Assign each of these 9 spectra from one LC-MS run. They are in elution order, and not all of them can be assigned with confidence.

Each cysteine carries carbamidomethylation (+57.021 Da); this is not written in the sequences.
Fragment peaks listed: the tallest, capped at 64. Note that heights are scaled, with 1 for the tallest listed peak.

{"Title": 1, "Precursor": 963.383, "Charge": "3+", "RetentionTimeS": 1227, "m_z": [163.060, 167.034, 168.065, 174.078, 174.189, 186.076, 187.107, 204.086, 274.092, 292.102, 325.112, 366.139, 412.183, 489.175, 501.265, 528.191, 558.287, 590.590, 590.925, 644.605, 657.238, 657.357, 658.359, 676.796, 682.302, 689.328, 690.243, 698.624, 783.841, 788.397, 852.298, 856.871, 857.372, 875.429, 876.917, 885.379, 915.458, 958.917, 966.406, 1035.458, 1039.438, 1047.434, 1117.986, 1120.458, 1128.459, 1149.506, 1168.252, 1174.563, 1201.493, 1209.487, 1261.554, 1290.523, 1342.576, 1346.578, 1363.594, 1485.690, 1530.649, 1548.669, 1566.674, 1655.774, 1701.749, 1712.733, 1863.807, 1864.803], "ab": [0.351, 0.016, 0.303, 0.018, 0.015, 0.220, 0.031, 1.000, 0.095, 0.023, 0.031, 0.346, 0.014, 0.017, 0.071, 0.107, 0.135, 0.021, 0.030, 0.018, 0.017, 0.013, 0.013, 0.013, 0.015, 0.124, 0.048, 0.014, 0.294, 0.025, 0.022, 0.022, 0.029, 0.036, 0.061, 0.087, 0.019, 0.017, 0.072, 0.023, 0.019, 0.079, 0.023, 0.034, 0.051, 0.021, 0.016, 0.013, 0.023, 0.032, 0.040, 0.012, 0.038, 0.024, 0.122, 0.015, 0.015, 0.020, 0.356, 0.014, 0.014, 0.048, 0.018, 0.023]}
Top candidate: DVNCSVMGPQEK, glycosylated (about 1525 Da of glycan, composition uncertain)
Match probability: 90%
Lower-ranked matches: none in contention
Fragment assignments:
* 168.065 = ox HexNAc-2H2O
* 186.076 = ox HexNAc-H2O
* 187.107 = a2
* 204.086 = ox HexNAc
* 366.139 = ox HexHexNAc
* 412.183 = int GPQE
* 489.175 = b4
* 501.265 = y4
* 528.191 = ox Hex2HexNAc
* 558.287 = y5
* 590.590 = Y2+++
* 590.925 = Y2+++ 13C
* 644.605 = Y3+++
* 682.302 = Y0++
* 689.328 = y6
* 698.624 = Y4+++
* 783.841 = Y1++
* 788.397 = y7
* 856.871 = Y1+Fuc++
* 857.372 = Y1+Fuc++ 13C
* 875.429 = y8
* 885.379 = Y2++
* 966.406 = Y3++
* 1035.458 = y9
* 1047.434 = Y4++
* 1128.459 = Y5++
* 1149.506 = y10
* 1363.594 = Y0
* 1566.674 = Y1
* 1712.733 = Y1+Fuc

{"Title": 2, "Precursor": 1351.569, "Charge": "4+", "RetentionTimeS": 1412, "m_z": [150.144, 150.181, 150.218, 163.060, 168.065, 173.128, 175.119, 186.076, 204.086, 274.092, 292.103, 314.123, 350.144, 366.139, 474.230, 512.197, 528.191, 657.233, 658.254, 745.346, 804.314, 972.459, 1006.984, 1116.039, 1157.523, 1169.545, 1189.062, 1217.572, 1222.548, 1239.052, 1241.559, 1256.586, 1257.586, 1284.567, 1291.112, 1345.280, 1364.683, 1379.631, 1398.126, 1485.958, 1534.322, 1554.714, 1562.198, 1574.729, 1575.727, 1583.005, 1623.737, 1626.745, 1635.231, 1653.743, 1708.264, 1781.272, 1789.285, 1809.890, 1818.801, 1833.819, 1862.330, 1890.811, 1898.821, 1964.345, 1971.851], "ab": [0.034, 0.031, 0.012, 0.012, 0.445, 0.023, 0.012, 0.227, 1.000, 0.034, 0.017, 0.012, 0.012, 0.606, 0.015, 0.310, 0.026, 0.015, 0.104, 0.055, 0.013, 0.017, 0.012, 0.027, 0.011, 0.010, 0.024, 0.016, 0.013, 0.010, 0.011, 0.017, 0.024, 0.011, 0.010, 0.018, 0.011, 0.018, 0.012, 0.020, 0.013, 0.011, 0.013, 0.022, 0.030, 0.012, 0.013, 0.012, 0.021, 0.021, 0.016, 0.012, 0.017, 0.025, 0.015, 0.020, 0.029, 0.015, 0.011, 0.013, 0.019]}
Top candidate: no peptide assigned

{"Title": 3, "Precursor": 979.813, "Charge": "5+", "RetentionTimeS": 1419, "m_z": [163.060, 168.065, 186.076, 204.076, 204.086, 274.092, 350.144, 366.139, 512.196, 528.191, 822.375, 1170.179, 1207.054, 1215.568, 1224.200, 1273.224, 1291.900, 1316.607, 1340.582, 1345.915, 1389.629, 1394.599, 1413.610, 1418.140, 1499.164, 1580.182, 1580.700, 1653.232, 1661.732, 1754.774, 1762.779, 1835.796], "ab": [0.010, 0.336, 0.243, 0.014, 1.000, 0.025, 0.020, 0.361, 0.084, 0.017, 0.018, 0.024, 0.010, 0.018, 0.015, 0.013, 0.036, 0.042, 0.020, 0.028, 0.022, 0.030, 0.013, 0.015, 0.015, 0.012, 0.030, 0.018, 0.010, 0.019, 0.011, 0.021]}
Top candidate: unidentified

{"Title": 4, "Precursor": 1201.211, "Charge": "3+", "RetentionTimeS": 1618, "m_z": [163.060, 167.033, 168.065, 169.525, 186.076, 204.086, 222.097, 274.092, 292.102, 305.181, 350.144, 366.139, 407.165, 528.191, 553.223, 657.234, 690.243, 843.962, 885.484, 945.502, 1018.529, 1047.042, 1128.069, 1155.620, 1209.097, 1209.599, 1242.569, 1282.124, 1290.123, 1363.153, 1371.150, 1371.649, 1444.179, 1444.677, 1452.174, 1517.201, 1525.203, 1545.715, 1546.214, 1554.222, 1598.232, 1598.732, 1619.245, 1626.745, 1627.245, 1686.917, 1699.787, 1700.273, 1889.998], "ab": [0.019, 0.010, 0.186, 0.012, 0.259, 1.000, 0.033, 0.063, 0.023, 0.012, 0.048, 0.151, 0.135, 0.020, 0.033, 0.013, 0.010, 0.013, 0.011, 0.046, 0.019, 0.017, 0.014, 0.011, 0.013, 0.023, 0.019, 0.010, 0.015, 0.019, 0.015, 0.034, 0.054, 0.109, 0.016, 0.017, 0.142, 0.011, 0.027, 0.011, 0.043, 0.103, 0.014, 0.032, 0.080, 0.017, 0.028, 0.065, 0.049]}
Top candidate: not identified

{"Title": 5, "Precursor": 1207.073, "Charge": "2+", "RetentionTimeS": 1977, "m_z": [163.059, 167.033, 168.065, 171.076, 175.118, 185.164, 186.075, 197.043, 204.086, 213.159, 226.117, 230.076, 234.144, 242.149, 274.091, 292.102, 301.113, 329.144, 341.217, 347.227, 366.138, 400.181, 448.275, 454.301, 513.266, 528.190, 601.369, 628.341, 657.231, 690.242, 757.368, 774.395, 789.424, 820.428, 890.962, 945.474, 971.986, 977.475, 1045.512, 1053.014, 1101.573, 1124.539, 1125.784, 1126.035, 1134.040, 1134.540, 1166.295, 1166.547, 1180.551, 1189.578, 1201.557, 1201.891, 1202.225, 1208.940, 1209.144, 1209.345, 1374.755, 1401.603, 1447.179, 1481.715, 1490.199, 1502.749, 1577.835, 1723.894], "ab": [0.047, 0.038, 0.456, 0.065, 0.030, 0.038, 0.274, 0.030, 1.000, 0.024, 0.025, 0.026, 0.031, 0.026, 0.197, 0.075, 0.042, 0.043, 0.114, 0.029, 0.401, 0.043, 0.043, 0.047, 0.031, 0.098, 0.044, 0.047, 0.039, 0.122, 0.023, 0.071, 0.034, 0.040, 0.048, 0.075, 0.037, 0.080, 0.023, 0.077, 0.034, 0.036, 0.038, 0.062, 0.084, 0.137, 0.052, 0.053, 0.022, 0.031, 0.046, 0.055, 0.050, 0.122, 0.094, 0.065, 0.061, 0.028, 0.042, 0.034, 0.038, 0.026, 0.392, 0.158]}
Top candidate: LVQLFPNDTSLK carrying about 1038 Da of N-glycan of unsettled composition
Match probability: 90%
Lower-ranked matches: none in contention
Fragment assignments:
* 168.065 = ox HexNAc-2H2O
* 185.164 = a2
* 186.075 = ox HexNAc-H2O
* 204.086 = ox HexNAc
* 213.159 = b2
* 230.076 = int ND
* 242.149 = int QL
* 341.217 = b3
* 347.227 = y3
* 366.138 = ox HexHexNAc
* 448.275 = y4
* 454.301 = b4
* 528.190 = ox Hex2HexNAc
* 601.369 = b5
* 757.368 = y7-NH3
* 774.395 = y7
* 789.424 = Y1++
* 890.962 = Y2++
* 971.986 = Y3++
* 1053.014 = Y4++
* 1134.040 = Y5++
* 1134.540 = Y5++ 13C
* 1374.755 = Y0
* 1577.835 = Y1
* 1723.894 = Y1+Fuc

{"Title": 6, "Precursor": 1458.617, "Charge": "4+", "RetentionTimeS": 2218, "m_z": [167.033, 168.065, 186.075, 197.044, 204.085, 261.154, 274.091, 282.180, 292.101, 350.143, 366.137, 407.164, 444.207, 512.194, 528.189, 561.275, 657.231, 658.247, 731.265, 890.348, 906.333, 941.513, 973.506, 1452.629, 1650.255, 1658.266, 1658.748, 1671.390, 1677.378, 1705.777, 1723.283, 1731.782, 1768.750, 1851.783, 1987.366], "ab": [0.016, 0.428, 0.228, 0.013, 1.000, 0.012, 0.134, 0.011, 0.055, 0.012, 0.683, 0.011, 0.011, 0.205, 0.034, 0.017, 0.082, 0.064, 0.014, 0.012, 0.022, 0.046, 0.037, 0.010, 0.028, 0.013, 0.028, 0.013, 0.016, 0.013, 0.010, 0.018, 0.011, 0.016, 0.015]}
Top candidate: no peptide assigned

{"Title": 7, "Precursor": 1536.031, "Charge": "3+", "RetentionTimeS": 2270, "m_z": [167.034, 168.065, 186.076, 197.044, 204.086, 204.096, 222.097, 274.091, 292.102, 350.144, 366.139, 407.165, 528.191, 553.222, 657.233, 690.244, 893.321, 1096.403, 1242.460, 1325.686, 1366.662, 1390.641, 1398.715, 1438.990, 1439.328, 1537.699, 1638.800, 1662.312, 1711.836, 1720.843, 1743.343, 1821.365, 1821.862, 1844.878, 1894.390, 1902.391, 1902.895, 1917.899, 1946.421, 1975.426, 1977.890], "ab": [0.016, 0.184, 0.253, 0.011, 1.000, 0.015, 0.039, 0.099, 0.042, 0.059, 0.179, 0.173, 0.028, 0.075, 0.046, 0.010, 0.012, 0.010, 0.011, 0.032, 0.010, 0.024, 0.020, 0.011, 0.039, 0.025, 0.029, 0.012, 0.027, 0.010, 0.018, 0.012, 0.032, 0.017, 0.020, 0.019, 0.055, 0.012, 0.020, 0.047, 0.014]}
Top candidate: none found

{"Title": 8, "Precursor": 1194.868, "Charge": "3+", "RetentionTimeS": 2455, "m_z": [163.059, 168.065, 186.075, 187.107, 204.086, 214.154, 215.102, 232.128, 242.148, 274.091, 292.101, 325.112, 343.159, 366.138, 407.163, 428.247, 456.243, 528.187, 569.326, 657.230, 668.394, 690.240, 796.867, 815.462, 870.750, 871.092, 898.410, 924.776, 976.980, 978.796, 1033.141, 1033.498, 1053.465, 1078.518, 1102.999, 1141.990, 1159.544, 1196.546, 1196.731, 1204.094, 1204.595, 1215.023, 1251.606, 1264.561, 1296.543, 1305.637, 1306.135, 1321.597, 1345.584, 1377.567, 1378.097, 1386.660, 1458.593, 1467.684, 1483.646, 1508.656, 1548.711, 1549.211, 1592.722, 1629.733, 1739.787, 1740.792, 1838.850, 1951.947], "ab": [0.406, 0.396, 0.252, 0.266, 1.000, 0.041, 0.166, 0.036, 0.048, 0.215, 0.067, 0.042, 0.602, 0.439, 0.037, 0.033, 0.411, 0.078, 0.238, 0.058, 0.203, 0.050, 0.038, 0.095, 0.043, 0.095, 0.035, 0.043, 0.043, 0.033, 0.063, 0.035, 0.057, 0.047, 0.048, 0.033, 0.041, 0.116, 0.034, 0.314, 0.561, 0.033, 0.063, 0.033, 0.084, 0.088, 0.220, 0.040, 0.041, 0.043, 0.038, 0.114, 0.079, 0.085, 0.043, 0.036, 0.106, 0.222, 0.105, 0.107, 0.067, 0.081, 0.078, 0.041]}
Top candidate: DVQIIVFPEDGIHGFNFTR with an N-glycan of about 1378 Da, composition not settled
Match probability: 90%
Lower-ranked matches: none in contention
Fragment assignments:
* 168.065 = ox HexNAc-2H2O
* 186.075 = ox HexNAc-H2O
* 187.107 = a2
* 204.086 = ox HexNAc
* 214.154 = int QI-CO
* 215.102 = b2
* 242.148 = int QI
* 343.159 = b3
* 366.138 = ox HexHexNAc
* 428.247 = a4
* 456.243 = b4
* 528.187 = ox Hex2HexNAc
* 569.326 = b5
* 668.394 = b6
* 815.462 = b7
* 870.750 = Y2+++
* 871.092 = Y2+++ 13C
* 924.776 = Y3+++
* 978.796 = Y4+++
* 1204.094 = Y1++
* 1204.595 = Y1++ 13C
* 1305.637 = Y2++
* 1306.135 = Y2++ 13C
* 1386.660 = Y3++
* 1467.684 = Y4++
* 1548.711 = Y5++
* 1549.211 = Y5++ 13C

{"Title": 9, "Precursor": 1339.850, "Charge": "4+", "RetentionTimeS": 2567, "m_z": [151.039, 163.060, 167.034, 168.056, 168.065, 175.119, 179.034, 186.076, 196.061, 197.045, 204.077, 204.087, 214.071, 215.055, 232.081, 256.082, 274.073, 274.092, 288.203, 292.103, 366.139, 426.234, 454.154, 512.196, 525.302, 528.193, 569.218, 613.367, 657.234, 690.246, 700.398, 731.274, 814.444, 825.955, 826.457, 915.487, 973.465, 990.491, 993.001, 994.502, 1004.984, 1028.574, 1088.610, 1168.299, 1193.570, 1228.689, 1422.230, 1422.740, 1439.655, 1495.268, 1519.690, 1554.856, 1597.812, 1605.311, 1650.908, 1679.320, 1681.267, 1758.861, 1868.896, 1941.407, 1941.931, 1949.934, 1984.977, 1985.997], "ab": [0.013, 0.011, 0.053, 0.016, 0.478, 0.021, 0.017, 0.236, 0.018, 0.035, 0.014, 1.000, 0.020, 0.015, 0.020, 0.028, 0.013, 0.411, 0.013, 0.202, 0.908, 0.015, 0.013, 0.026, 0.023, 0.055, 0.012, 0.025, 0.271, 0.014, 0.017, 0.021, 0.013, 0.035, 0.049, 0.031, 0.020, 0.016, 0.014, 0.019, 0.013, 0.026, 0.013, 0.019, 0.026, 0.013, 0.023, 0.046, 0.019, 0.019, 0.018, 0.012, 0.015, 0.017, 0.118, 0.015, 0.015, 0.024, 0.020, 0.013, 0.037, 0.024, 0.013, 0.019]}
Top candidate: SN[Glycan:HexNAc5Hex6Fuc1NeuAc2]YTPITNVPPEVTVLTNSPVELR
Match probability: 90%
Lower-ranked matches: none in contention
PTMs: an N-glycan of composition HexNAc5Hex6Fuc1NeuAc2 on N2 | Elemental formula: C221H359N37O114 | Cleavages seen: 9 of 23
Fragment assignments:
* 168.065 = ox HexNAc-2H2O
* 175.119 = y1
* 186.076 = ox HexNAc-H2O
* 204.087 = ox HexNAc
* 274.092 = ox NeuAc-H2O
* 288.203 = y2
* 292.103 = ox NeuAc
* 366.139 = ox HexHexNAc
* 426.234 = int PITN
* 512.196 = ox HexHexNAcFuc
* 525.302 = int PITNV
* 528.193 = ox Hex2HexNAc
* 613.367 = y5
* 657.234 = ox HexHexNAcNeuAc
* 700.398 = y6
* 814.444 = y7
* 825.955 = y15++
* 826.457 = y15++ 13C
* 915.487 = y8
* 973.465 = b9-NH3
* 990.491 = b9
* 1028.574 = y9
* 1228.689 = y11
* 1422.230 = Y1++
* 1422.740 = Y1++ 13C
* 1495.268 = Y1+Fuc++
* 1650.908 = y15

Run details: The digesting enzyme was trypsin. MS/MS fragmentation: HCD.